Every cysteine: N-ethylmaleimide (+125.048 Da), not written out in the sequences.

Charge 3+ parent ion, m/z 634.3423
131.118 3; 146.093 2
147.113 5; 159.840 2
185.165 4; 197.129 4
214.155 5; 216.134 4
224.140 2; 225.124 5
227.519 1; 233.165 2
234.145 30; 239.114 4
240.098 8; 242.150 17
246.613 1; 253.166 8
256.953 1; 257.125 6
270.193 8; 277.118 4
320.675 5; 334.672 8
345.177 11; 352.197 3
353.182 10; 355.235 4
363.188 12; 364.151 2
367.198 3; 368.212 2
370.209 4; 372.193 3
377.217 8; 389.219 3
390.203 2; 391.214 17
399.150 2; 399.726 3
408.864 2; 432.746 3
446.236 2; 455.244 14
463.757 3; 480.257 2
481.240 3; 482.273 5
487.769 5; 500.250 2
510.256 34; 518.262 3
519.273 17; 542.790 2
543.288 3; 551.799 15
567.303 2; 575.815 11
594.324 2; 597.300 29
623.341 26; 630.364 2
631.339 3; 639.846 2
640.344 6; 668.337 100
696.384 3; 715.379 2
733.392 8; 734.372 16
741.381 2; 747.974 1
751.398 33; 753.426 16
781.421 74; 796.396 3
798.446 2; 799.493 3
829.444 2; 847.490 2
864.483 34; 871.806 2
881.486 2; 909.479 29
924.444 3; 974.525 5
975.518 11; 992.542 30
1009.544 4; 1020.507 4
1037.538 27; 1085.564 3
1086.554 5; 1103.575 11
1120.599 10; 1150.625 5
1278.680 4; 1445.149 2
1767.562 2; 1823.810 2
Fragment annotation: 147.11 = y1+ +K, 234.15 = y2+ +S, 363.19 = y3+ +E, 510.26 = y4+ +F, 623.34 = y5+ +I, 751.40 = y6+ +Q, 864.48 = y7+ +L, 432.75 = y7++, 992.54 = y8+ +Q, 1120.60 = y9+ +Q, 270.19 = b2+ +IR, 482.27 = b4+ +PD, 597.30 = b5+ +D, 668.34 = b6+ +A, 334.67 = b6++, 781.42 = b7+ +L, 391.21 = b7++, 909.48 = b8+ +Q, 455.24 = b8++, 1037.54 = b9+ +Q, 519.27 = b9++, 1150.63 = b10+ +L, 575.82 = b10++, 1278.68 = b11+ +Q, 639.85 = b11++, 696.38 = b12++ +I, 216.13 = y2-H2O+, 345.18 = y3-H2O+, 733.39 = y6-H2O+, 734.37 = y6-NH3+, 367.20 = y6-H2O++, 974.53 = y8-H2O+, 975.52 = y8-NH3+, 487.77 = y8-H2O++, 1103.58 = y9-NH3+, 551.80 = y9-H2O++, 253.17 = b2-NH3+, 446.24 = b8-H2O++, 1020.51 = b9-NH3+, 567.30 = b10-NH3++, 640.34 = a6+, 753.43 = a7+, 881.49 = a8+, 1009.54 = a9+, 214.16 = int. LQ-CO, 242.15 = int. LQ, 257.13 = int. QQ, 277.12 = int. FE, 355.24 = int. LQI, 364.15 = int. FES, 370.21 = int. LQQ, 372.19 = int. IFE-H2O, 389.22 = int. QIF, 390.20 = int. IFE, 399.15 = int. PDDA, 518.26 = int. QIFE
ID: IRPDDALQQLQIFESK, almost certain
Mods: none | Monoisotopic mass: 1900.0054 Da | Mass error: -0.2 ppm | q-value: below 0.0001 | Protein: Dynein heavy chain, cytoplasmic (Dhc64C, P37276) | Location: 1261-1276 | Taxon: Drosophila melanogaster | Observed mass: 1900.005 Da

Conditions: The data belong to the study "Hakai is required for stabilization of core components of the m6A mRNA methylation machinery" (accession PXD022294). Organism(s): Drosophila melanogaster. Sample details: strain: S2R+; material: cells; genotype: control knockdown (lacZ dsRNA). The digestion used trypsin. Mass spectrometer: Q Exactive Plus. Fragmentation method: HCD.